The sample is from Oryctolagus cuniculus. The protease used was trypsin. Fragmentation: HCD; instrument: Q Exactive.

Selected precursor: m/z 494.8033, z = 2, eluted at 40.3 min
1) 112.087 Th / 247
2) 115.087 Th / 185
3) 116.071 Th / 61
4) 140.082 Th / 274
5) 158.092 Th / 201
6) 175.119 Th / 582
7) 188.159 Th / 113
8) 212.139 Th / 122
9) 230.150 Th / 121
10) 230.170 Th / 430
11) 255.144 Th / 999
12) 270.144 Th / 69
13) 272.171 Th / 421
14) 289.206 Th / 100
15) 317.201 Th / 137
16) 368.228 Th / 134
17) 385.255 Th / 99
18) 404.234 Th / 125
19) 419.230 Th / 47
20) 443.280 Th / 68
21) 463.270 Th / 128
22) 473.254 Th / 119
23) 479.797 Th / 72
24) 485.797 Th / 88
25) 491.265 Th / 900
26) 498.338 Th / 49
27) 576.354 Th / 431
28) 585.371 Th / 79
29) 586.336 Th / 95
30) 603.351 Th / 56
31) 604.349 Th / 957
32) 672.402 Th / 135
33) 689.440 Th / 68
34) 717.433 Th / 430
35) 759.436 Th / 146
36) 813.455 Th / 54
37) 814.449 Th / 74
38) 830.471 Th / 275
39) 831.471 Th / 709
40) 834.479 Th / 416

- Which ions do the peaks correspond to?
  175.119  y1 +R
272.171  y2 +P
385.255  y3 +L
498.338  y4 +I
585.371  y5 +S
672.402  y6 +S
317.201  b1 +[TMT6plex]-S
404.234  b2 +S
491.265  b3 +S
604.349  b4 +I
717.433  b5 +L
158.092  y1-NH3
255.144  y2-NH3
368.228  y3-NH3
473.254  b3-H2O
586.336  b4-H2O
289.206  a1
463.270  a3
576.354  a4
689.440  a5
485.797  parent-H2O(2+)
112.087  R-NH3 immonium
230.170  tag ion

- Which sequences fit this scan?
  [TMT6plex]-SSSILPR
Assignment confidence: good

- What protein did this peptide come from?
  Pogo transposable element with ZNF domain (POGZ, G1SMN2), residues 842 to 848; number of other genes with the same peptide: 2.

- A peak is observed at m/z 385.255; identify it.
  The ion observed at m/z 385.255 is y3. It represents the last 3 residues (LPR), charge 1+.

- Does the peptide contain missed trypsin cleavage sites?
  Missed cleavages: none.